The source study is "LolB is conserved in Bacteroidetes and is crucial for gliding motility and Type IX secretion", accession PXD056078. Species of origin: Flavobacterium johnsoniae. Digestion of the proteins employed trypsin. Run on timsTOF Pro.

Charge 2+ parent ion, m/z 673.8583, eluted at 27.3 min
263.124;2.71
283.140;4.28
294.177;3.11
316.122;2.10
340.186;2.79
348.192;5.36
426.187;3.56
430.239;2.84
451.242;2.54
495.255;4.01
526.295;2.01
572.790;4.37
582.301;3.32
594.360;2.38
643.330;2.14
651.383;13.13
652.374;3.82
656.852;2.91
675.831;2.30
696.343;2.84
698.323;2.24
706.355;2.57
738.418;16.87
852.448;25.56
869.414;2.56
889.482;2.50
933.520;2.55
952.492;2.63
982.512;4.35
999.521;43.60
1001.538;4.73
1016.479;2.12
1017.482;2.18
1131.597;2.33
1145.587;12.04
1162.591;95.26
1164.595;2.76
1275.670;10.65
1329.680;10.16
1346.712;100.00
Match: AIYFNSGKATFK [very high]
Molecular formula: C64H95N15O17 | Theoretical neutral mass: 1345.7030 Da | Error: -0.7 ppm | Intensity explained: 80% | Bonds covered: 9 of 11 | Observed mass: 1345.702 Da
Fragment matches:
263.124;2.71 <?>
283.140;4.28 <?>
294.177;3.11 <y2>
316.122;2.10 <?>
340.186;2.79 <?>
348.192;5.36 <b3>
426.187;3.56 <?>
430.239;2.84 <?>
451.242;2.54 <?>
495.255;4.01 <b4>
526.295;2.01 <?>
572.790;4.37 <y10-H2O++>
582.301;3.32 <?>
594.360;2.38 <y5>
643.330;2.14 <?>
651.383;13.13 <y6>
652.374;3.82 <?>
656.852;2.91 <?>
675.831;2.30 <?>
696.343;2.84 <b6>
698.323;2.24 <?>
706.355;2.57 <?>
738.418;16.87 <y7>
852.448;25.56 <y8>
869.414;2.56 <?>
889.482;2.50 <?>
933.520;2.55 <?>
952.492;2.63 <b9>
982.512;4.35 <y9-NH3>
999.521;43.60 <y9>
1001.538;4.73 <?>
1016.479;2.12 <?>
1017.482;2.18 <?>
1131.597;2.33 <?>
1145.587;12.04 <?>
1162.591;95.26 <y10>
1164.595;2.76 <?>
1275.670;10.65 <y11>
1329.680;10.16 <?>
1346.712;100.00 <parent>